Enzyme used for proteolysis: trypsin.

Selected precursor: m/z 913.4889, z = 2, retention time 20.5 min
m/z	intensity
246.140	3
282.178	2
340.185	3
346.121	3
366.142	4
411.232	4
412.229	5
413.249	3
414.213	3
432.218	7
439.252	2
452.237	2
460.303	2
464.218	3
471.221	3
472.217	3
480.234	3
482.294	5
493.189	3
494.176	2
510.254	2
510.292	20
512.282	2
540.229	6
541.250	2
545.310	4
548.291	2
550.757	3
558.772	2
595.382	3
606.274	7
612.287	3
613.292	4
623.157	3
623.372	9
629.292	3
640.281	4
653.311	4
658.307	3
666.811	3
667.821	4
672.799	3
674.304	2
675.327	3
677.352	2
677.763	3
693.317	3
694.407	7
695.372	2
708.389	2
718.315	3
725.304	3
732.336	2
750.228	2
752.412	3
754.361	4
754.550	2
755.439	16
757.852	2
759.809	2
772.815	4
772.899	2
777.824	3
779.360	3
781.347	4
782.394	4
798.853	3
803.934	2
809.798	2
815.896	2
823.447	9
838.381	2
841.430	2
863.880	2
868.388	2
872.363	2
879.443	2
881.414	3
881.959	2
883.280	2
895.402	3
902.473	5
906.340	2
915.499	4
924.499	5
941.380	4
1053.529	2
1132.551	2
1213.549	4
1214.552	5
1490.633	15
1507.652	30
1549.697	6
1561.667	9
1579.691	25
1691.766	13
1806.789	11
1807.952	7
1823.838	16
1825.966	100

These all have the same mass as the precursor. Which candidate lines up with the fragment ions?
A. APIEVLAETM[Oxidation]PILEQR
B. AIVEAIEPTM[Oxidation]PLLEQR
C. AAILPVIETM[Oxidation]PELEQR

A

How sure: near certain
What each peak is:
432.22 y3
545.31 y4
755.44 y6
902.47 y7
1132.55 y9
708.39 y12^2
772.90 y13^2
282.18 b3
411.23 b4
510.29 b5
623.37 b6
694.41 b7
823.45 b8
924.50 b9
414.21 y3-18
1053.53 b10-18
482.29 a5
595.38 a6
1825.97 parent